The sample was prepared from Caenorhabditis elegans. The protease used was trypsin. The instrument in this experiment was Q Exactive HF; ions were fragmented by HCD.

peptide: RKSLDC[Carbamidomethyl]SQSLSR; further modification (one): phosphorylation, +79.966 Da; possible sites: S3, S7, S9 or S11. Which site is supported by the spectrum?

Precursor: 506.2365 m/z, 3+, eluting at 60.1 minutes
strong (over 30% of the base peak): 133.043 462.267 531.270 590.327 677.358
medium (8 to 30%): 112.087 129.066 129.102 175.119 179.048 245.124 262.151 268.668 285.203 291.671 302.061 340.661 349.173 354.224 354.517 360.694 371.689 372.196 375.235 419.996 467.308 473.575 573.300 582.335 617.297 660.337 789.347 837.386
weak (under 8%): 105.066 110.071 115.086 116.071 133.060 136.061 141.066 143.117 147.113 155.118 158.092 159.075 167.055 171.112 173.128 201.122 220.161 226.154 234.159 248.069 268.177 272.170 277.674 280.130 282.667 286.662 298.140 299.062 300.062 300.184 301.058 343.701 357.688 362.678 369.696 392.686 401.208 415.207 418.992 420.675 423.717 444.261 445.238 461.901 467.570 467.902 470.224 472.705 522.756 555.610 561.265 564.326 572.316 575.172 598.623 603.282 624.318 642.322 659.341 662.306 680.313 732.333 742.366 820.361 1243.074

S3 is the site: RKS[Phospho]LDC[Carbamidomethyl]SQSLSR. S3, not S7, is consistent with b5(2+) at 340.661, y6 at 677.358 and y7 at 837.386. The modification must be on S3, not on S9, to fit y4 at 462.267, y5 at 590.327 and y6 at 677.358. There is a fit between y4 at 462.267, y5 at 590.327 and y6 at 677.358 and S3, and none between y4 at 462.267, y5 at 590.327 and y6 at 677.358 and S11.

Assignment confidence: 0.99
Peak annotations: 175.12: y1; 262.15: y2; 375.24: y3; 462.27: y4; 590.33: y5; 677.36: y6; 837.39: y7; 285.20: b2; 680.31: b5; 340.66: b5(2+); 420.68: b6(2+); 158.09: y1-NH3; 245.12: y2-NH3; 444.26: y4-H2O; 445.24: y4-NH3; 572.32: y5-H2O; 573.30: y5-NH3; 286.66: y5-H2O(2+); 659.34: y6-H2O; 660.34: y6-NH3; 820.36: y7-NH3; 268.18: b2-NH3; 354.22: b3-H3PO4; 467.31: b4-H3PO4; 234.16: b4-H3PO4(2+); 582.34: b5-H3PO4; 662.31: b5-H2O; 291.67: b5-H3PO4(2+); 742.37: b6-H3PO4; 371.69: b6-H3PO4(2+); 415.21: b7-H3PO4(2+); 473.58: precursor-H3PO4(3+); 173.13: int(SL-CO); 201.12: int(SL); 248.07: int(C[Carbamidomethyl]S); 112.09: immonium R-NH3; 133.04: immonium C(cam)